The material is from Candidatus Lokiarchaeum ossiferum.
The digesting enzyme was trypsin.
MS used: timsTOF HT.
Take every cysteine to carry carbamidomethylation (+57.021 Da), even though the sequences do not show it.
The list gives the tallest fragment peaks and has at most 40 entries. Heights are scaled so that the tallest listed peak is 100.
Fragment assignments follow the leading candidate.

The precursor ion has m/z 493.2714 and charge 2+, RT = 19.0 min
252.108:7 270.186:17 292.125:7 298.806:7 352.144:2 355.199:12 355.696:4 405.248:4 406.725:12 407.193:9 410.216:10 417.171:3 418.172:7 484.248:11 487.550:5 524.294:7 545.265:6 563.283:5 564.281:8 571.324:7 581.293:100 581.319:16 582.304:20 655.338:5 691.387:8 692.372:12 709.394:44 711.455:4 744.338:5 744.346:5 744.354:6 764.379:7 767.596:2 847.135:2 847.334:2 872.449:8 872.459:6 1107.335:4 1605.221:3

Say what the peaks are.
[(484.248, "y4"), (581.293, "y5 +P"), (709.394, "y6 +K"), (355.199, "y6 2+"), (872.449, "y7 +Y"), (405.248, "b3 +LYK"), (563.283, "y5-H2O"), (691.387, "y6-H2O"), (692.372, "y6-NH3"), (571.324, "b5-H2O")]

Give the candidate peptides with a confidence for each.
LYKPSSYK
Assignment confidence: high, 99%

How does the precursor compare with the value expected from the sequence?
Referenced to the computed m/z of 493.2713, the error is +0.2 ppm.

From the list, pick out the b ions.
b3.